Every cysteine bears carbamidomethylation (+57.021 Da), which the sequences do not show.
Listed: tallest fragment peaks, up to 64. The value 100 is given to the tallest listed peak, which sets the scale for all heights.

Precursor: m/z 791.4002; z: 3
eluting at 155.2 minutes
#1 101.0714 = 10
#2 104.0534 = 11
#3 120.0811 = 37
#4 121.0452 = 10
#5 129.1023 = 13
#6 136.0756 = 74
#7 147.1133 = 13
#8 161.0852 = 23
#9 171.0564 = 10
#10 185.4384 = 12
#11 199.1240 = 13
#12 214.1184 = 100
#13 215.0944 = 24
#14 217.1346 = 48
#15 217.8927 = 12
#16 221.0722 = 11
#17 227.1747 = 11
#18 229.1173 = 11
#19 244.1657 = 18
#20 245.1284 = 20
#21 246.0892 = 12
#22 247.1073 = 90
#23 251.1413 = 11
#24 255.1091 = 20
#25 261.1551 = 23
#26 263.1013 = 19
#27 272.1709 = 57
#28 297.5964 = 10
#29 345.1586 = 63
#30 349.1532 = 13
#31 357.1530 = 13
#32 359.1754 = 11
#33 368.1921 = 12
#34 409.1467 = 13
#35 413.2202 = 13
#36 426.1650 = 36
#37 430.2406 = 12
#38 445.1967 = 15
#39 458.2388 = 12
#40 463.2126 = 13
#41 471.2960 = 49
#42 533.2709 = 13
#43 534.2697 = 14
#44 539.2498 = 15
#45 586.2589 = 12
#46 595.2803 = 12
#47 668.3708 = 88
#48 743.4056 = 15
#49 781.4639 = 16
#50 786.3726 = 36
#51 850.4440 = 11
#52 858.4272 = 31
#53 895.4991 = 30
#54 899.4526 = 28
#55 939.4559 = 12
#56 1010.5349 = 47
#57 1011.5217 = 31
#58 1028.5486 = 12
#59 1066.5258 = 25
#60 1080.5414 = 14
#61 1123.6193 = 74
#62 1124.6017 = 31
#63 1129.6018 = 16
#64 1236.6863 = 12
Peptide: FDYILTQQAYTAVDNGTPINK
Reliability: near certain, 99%
Alternative assignments: none close
Modifications: none | Chemical formula: C107H162N26O35 | Calculated monoisotopic mass: 2371.1696 Da | Error: +3.9 ppm | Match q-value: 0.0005
Annotated peaks:
101.0714,Q immonium
120.0811,F immonium
129.1023,y1-H2O
136.0756,Y immonium
147.1133,y1
261.1551,y2
263.1013,b2
426.1650,b3
471.2960,y4
539.2498,b4
743.4056,y7
858.4272,y8
1010.5349,y10-H2O
1011.5217,y10-NH3
1028.5486,y10
1080.5414,b9
1129.6018,y11

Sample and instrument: organism=Physcomitrium patens. Experimental condition: material: protonema; treatment: high light; time: 1 h; mixed genotypes: wild type background (plastid roGFP2 sensor line) and gr1 knockout. Protease: trypsin. Instrument = Q Exactive; fragmentation = HCD.